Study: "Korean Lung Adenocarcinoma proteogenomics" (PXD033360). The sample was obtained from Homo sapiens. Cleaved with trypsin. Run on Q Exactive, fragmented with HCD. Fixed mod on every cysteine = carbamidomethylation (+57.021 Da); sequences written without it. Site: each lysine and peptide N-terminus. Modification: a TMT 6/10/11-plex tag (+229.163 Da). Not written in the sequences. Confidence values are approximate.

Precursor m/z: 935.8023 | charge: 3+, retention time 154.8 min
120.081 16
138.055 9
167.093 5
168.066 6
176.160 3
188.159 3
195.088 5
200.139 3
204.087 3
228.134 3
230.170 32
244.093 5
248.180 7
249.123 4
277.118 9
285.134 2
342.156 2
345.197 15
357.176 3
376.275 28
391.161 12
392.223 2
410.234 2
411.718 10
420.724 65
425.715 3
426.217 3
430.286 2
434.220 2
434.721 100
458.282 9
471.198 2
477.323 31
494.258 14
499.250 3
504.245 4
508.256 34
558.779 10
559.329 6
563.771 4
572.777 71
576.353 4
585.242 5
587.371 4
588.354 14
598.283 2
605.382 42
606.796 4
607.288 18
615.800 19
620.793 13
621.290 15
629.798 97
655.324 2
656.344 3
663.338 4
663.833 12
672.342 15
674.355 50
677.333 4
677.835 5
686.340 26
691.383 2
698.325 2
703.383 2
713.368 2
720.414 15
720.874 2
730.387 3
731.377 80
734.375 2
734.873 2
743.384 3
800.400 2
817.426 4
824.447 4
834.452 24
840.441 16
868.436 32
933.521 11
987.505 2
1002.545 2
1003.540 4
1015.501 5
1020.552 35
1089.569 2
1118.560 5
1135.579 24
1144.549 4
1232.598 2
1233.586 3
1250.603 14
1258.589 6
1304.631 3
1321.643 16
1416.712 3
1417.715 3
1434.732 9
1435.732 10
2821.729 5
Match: DLTDGHFENILADN[Deamidated]SVNDQTK
Confidence: near certain, 99%
Modifications: deamidation on N14
Precursor mass error: -0.7 ppm
Explained intensity: 80%
Bonds covered: 20 of 20
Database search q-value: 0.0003
From protein: Serpin B5 (SERPINB5, P36952)
Neutral mass: 2804.385 Da
Residues the ladder does not order: none
Peak assignments: 376.275 -> y1 | 477.323 -> y2 | 605.382 -> y3 | 720.414 -> y4 | 834.452 -> y5 | 933.521 -> y6 | 1020.552 -> y7 | 1135.579 -> y8 | 1250.603 -> y9 | 1321.643 -> y10 | 1434.732 -> y11 | 345.197 -> b1 | 458.282 -> b2 | 559.329 -> b3 | 674.355 -> b4 | 731.377 -> b5 | 868.436 -> b6 | 434.721 -> b6^2+ | 1015.501 -> b7 | 508.256 -> b7^2+ | 1144.549 -> b8 | 572.777 -> b8^2+ | 1258.589 -> b9 | 629.798 -> b9^2+ | 686.340 -> b10^2+ | 587.371 -> y3-H2O | 588.354 -> y3-NH3 | 703.383 -> y4-NH3 | 817.426 -> y5-NH3 | 1002.545 -> y7-H2O | 1118.560 -> y8-NH3 | 1232.598 -> y9-H2O | 1233.586 -> y9-NH3 | 1416.712 -> y11-H2O | 656.344 -> b4-H2O | 713.368 -> b5-H2O | 425.715 -> b6-H2O^2+ | 499.250 -> b7-H2O^2+ | 563.771 -> b8-H2O^2+ | 620.793 -> b9-H2O^2+ | 621.290 -> b9-NH3^2+ | 677.333 -> b10-H2O^2+ | 734.375 -> b11-NH3^2+ | 430.286 -> a2 | 840.441 -> a6 | 987.505 -> a7 | 167.093 -> int GH-CO | 195.088 -> int GH | 200.139 -> int NI-CO | 228.134 -> int NI | 244.093 -> int EN | 249.123 -> int FE-CO | 277.118 -> int FE | 285.134 -> int HF | 342.156 -> int GHF | 357.176 -> int ENI | 391.161 -> int FEN | 471.198 -> int GHFE | 504.245 -> int FENI | 120.081 -> immonium F | 230.170 -> tag ion | 677.835 -> b10-H2O^2+ 13C | 734.873 -> b11-NH3^2+ 13C | 1417.715 -> y11-H2O 13C | 1435.732 -> y11 13C